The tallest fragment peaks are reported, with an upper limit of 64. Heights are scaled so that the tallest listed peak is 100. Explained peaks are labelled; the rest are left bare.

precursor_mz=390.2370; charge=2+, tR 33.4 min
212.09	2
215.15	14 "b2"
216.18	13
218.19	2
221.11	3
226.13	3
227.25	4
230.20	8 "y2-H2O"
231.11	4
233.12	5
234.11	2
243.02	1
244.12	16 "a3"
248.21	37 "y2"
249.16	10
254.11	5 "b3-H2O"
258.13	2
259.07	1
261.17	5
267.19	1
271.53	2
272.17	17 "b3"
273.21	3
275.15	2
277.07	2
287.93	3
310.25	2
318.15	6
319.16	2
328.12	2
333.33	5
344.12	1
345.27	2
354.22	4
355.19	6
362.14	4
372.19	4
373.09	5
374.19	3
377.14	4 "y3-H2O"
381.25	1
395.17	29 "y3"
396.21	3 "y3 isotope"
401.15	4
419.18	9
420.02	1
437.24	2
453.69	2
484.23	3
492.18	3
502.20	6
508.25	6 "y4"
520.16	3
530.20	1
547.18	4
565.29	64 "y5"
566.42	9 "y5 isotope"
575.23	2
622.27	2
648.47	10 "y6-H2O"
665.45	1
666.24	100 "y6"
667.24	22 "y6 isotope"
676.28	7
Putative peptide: ITGLFTK
Estimated confidence: 0.99
Mods: none; Calculated monoisotopic mass: 778.4589 Da; Precursor mass error: +0.7 ppm; Share of listed intensity explained: 67%; Bond coverage: 5 of 6; Neutral mass: 778.459 Da; Order not shown by the fragments: T6-K7

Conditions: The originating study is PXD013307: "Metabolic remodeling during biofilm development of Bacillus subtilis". The material is from Bacillus subtilis subsp. subtilis NCIB 3610 = ATCC 6051 = DSM 10. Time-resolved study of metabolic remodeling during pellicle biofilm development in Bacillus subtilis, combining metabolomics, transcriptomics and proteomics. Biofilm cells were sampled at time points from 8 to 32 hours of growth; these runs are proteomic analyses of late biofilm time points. Experimental condition: strain: NCIB 3610; material: pellicle biofilm cells; time: 32 h. The protein sample was treated with trypsin for digestion. The peptide ions were fragmented by HCD. MS2 resolution: low (0.5 m/z tolerance).